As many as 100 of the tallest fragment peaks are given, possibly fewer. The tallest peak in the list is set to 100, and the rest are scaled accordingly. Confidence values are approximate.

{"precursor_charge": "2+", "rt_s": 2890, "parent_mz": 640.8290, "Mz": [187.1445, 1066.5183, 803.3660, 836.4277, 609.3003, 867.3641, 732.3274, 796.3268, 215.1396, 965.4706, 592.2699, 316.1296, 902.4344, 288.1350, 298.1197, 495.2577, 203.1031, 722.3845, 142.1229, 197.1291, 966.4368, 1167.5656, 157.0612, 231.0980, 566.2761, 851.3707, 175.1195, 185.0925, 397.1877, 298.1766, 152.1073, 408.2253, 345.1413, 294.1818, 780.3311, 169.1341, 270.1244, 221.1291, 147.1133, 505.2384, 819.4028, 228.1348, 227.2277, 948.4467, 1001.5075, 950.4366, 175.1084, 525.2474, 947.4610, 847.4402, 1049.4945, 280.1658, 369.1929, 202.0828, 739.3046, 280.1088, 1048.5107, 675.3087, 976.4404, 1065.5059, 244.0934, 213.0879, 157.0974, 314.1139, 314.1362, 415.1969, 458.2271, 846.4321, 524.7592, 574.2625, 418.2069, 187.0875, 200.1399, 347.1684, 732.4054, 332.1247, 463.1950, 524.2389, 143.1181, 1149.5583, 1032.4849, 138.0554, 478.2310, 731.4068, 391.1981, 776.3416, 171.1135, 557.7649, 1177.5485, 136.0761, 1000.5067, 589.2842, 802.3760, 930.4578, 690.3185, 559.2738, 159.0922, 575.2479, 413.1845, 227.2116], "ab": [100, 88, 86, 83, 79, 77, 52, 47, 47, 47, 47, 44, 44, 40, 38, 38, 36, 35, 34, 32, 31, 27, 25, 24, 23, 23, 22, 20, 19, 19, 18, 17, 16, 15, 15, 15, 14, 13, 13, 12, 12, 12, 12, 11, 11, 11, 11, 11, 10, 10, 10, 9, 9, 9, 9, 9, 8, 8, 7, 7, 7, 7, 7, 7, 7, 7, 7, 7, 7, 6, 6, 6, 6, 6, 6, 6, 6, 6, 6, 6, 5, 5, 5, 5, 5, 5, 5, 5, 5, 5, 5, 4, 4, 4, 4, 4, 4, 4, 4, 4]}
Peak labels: 147.11 y1, 175.11 internal-TT-CO, 185.09 internal-TT-H2O, 187.14 a2, 197.13 b2-H2O, 200.14 internal-NI-CO, 202.08 internal-NS, 203.10 internal-TT, 213.09 internal-TE-H2O, 215.14 b2, 228.13 internal-NI, 231.10 internal-TE, 244.09 internal-EN, 294.18 y2, 298.18 b3-H2O, 345.14 internal-TEN, 391.20 y3-NH3, 408.23 y3, 458.23 internal-TENI, 463.20 internal-NSNF, 478.23 y4-NH3, 495.26 y4, 524.76 y9-H2O++, 525.25 y9-NH3++, 559.27 b5, 592.27 y5-NH3, 609.30 y5, 722.38 y6, 819.40 y7-NH3, 836.43 y7, 947.46 y8-H2O, 948.45 y8-NH3, 965.47 y8, 1048.51 y9-H2O, 1049.49 y9-NH3, 1066.52 y9, 1149.56 y10-H2O, 1167.57 y10
First choice: LTTENINSNFK
Conf.: confident
Mods: none; Formula: C55H89N15O20; Precursor error: +2.0 ppm; Protein: Transferrin receptor protein 1 (tfr1a, Q5MPX4); Location: 138-148; Measured neutral mass: 1279.643 Da

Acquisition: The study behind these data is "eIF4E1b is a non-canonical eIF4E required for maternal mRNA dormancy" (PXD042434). Material from Danio rerio was analysed. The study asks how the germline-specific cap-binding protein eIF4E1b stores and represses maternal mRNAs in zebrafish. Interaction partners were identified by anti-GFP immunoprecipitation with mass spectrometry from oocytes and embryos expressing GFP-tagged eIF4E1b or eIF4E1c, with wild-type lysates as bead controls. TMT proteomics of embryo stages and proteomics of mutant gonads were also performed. The digestion used trypsin. Method used for fragmentation: HCD.